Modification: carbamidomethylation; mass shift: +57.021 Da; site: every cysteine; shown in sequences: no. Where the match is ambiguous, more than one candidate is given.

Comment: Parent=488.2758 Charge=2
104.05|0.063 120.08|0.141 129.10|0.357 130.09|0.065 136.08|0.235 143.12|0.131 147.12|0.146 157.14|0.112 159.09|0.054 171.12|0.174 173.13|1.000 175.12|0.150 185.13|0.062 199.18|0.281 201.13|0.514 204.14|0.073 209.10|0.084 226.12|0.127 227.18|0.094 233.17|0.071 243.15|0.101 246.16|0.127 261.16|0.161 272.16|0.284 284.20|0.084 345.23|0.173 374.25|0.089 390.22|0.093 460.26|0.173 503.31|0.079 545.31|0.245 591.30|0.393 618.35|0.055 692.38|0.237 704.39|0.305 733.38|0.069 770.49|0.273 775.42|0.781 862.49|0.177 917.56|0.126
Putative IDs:
1. SLALMDAVR	99%
PTMs: none; Theoretical neutral mass: 974.5219 Da; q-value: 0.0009; Neutral mass: 974.537 Da; Termini: one end was not made by the enzyme; Order not fixed by the main ion series: S1-L2, A7-V8
Peak assignments:
104.05|0.063[imm M] 120.08|0.141[?] 129.10|0.357[?] 130.09|0.065[?] 136.08|0.235[?] 143.12|0.131[int. AV-CO] 147.12|0.146[?] 157.14|0.112[int. LA-CO] 159.09|0.054[?] 171.12|0.174[int. AV] 173.13|1.000[a2] 175.12|0.150[y1] 185.13|0.062[int. LA] 199.18|0.281[?] 201.13|0.514[b2] 204.14|0.073[?] 209.10|0.084[?] 226.12|0.127[?] 227.18|0.094[?] 233.17|0.071[?] 243.15|0.101[?] 246.16|0.127[?] 261.16|0.161[?] 272.16|0.284[b3] 284.20|0.084[?] 345.23|0.173[y3] 374.25|0.089[?] 390.22|0.093[?] 460.26|0.173[y4] 503.31|0.079[?] 545.31|0.245[?] 591.30|0.393[y5] 618.35|0.055[?] 692.38|0.237[?] 704.39|0.305[y6] 733.38|0.069[?] 770.49|0.273[?] 775.42|0.781[y7] 862.49|0.177[?] 917.56|0.126[?]

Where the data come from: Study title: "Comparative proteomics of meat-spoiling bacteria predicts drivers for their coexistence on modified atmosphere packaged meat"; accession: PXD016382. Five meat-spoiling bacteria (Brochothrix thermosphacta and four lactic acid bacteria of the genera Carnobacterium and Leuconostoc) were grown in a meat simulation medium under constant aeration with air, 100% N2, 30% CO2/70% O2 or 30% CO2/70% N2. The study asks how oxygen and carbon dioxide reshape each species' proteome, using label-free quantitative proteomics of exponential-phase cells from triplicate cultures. The proteins were cleaved with trypsin. Note that the data were acquired on Q Exactive HF-X with HCD fragmentation.